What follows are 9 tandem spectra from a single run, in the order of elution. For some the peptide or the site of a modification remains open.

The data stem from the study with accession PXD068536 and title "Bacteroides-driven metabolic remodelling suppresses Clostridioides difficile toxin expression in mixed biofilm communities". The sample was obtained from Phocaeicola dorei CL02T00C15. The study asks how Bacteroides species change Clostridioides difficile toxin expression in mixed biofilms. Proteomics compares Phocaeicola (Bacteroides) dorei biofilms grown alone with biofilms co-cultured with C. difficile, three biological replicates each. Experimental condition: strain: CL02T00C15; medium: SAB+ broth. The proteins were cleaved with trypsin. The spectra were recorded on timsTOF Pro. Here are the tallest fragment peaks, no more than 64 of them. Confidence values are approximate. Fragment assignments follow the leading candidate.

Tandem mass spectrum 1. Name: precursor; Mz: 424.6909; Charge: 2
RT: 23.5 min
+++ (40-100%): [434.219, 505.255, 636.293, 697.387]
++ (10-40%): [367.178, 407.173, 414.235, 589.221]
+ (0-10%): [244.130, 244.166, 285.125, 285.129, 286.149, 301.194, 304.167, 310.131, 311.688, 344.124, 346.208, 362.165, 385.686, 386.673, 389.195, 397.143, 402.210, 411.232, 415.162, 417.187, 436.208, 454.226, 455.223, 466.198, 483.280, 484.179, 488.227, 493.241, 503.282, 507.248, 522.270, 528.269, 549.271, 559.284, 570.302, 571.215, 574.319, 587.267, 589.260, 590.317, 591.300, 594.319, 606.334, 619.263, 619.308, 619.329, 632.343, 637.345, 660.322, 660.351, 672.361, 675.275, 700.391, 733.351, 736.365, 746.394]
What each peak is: y3 = 434.22, y4 = 505.26, y5 = 636.29, y6 = 733.35, y6 2+ = 367.18, b3 = 344.12, b4 = 415.16, y2-NH3 = 286.15, y3-NH3 = 417.19, y4-NH3 = 488.23, y5-NH3 = 619.26
Peptide: DPMAMQR, strong
Modifications: none
Source protein: Chaperone protein DnaK (dnaK, A0A076IPJ1)

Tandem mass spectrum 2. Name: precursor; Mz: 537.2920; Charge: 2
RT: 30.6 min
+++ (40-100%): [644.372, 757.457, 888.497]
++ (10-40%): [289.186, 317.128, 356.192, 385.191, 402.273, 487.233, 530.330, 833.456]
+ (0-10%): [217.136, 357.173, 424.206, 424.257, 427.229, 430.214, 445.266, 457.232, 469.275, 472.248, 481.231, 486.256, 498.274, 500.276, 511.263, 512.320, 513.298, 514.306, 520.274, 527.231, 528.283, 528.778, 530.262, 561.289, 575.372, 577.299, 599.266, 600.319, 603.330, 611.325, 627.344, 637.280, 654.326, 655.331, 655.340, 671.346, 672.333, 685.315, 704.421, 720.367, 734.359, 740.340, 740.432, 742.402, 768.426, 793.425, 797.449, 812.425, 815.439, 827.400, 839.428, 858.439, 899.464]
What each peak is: y3 = 289.19, y4 = 402.27, y5 = 530.33, y6 = 644.37, y7 = 757.46, y8 = 888.50, b3 = 317.13, b4 = 430.21, y5-NH3 = 513.30, y6-NH3 = 627.34, y7-NH3 = 740.43, b5-NH3 = 527.23, parent-H2O 2+ = 528.28, parent-NH3 2+ = 528.78, int(LNQ) = 356.19, int(NQIA) = 427.23, int(LNQI) = 469.28, int(QMLN) = 487.23
Peptide: GQMLNQIAAK, very strong
Modifications: none
Source protein: Phosphoribosylaminoimidazole-succinocarboxamide synthase (purC, A0A5C6LIW6)

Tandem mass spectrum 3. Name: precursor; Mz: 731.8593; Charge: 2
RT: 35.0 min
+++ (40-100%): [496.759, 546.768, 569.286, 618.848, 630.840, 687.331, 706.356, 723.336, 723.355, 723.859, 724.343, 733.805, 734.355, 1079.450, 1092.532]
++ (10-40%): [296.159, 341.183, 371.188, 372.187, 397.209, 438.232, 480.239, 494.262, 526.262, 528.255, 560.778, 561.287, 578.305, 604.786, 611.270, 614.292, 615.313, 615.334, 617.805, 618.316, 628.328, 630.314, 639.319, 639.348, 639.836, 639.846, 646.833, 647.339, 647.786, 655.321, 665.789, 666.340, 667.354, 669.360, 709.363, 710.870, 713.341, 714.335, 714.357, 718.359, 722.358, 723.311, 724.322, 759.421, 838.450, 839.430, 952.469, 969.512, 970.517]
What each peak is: none made
Peptide: no peptide assigned

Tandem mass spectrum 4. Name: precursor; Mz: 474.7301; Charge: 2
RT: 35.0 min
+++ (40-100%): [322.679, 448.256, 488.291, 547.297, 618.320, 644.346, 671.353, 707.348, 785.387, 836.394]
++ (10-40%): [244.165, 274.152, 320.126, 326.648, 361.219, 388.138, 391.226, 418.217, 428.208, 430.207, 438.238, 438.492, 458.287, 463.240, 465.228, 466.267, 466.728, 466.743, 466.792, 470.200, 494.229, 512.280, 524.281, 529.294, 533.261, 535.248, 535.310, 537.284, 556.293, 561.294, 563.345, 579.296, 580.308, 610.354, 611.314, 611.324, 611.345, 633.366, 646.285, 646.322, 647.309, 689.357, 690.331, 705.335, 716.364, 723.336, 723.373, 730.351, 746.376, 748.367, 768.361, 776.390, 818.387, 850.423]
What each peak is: y3 = 361.22, y4 = 524.28, y5 = 671.35, y6 = 785.39, y6-NH3 = 768.36
Peptide: YNFYVSR, strong
Modifications: none

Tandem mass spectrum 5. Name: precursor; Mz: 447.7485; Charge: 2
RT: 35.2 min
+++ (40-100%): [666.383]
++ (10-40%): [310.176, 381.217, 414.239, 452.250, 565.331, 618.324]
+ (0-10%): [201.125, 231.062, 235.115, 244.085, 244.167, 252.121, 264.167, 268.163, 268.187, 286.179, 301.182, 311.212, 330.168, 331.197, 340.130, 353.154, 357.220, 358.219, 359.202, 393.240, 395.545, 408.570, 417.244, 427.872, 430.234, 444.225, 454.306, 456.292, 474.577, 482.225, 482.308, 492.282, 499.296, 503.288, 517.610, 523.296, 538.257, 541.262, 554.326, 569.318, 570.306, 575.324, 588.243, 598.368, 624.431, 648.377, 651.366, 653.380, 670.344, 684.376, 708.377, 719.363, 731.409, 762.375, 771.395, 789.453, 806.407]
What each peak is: y2 = 310.18, y3 = 381.22, y4 = 452.25, y5 = 565.33, y6 = 666.38, b3 = 330.17, y6-H2O = 648.38, a2 = 201.13, int(TIA-H2O) = 268.16, int(TIA) = 286.18
Peptide: DITIAAYK, very strong
Modifications: none

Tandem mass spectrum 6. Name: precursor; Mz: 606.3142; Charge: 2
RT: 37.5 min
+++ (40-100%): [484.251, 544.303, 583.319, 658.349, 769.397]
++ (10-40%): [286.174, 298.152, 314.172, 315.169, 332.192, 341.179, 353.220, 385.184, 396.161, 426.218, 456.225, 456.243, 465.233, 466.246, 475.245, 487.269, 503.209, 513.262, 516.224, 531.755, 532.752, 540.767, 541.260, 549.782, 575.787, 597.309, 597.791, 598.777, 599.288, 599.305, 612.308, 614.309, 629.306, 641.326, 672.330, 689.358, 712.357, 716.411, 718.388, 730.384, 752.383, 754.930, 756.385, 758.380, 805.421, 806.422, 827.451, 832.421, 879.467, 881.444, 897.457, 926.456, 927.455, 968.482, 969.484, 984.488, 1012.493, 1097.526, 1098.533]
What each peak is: y6 = 544.30, y7 = 658.35, y8 = 805.42, y9 = 968.48, y10 = 1097.53, y7-NH3 = 641.33, y8 isotope = 806.42, y9 isotope = 969.48, y10 isotope = 1098.53
Peptide: LEYFNPGGSVK as its M+1 isotope, strong
Modifications: none

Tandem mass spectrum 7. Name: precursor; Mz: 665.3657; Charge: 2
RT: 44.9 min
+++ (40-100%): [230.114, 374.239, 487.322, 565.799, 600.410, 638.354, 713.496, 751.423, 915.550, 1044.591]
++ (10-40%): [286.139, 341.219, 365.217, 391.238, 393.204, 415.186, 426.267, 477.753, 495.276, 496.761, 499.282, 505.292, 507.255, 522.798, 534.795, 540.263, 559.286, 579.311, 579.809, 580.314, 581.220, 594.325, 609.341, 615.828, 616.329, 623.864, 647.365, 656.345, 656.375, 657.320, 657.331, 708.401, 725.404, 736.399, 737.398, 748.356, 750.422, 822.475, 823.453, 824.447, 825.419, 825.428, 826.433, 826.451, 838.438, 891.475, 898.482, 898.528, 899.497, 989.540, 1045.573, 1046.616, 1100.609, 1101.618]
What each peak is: none made
Peptide: unassigned
Seems to contain ions of: EGVENSILINIK (2+), giving b3 = 286.14, y3 = 374.24, y4 = 487.32, y5 = 600.41, y6 = 713.50

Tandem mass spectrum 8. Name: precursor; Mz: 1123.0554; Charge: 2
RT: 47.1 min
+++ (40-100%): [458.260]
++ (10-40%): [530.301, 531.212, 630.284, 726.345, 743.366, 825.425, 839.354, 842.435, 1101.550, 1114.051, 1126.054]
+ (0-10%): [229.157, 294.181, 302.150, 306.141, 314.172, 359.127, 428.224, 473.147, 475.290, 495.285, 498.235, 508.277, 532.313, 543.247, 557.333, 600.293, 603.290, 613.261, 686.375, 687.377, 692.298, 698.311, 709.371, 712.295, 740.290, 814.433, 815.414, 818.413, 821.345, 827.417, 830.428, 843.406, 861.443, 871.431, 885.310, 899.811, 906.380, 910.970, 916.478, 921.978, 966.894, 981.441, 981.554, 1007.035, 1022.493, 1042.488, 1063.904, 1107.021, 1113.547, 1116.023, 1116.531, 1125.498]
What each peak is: y4 = 458.26, y5 = 557.33, y6 = 686.38, y8 = 916.48, b5 = 531.21, b6 = 630.28, b7 = 743.37, b8 = 842.44, y10-NH3 = 1113.55, b6-NH3 = 613.26, b7-NH3 = 726.35, parent-H2O 2+ = 1114.05, int(VDV) = 314.17
Peptide: SNSQNVLVGESVDVMEVPVDK, strong
Modifications: none

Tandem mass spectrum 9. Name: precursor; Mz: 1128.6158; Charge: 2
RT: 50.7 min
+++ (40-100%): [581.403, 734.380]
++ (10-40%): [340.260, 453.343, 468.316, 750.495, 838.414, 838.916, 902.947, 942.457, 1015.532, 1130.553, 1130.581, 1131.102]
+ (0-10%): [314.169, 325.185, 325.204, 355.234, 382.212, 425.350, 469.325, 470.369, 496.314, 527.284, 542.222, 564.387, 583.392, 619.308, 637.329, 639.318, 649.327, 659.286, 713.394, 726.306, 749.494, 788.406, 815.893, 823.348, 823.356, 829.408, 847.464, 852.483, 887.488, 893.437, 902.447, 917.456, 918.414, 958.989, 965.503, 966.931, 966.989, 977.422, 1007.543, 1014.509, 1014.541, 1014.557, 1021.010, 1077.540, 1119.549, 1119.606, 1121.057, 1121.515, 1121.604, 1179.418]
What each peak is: y5 = 637.33, y6 = 734.38, y7 = 847.46, y16 2+ = 838.41, y17 2+ = 902.45, y18 2+ = 958.99, y19 2+ = 1015.53, b3 = 340.26, b4 = 453.34, b5 = 581.40, b7 = 749.49, y16-H2O 2+ = 829.41, y17-H2O 2+ = 893.44, a4 = 425.35, parent-H2O 2+ = 1119.61, int(LLQ) = 355.23, int(ILLQ) = 468.32, y16 2+ isotope = 838.92
Peptide: LILLQPATATDNSAIPYAIDR, strong
Modifications: none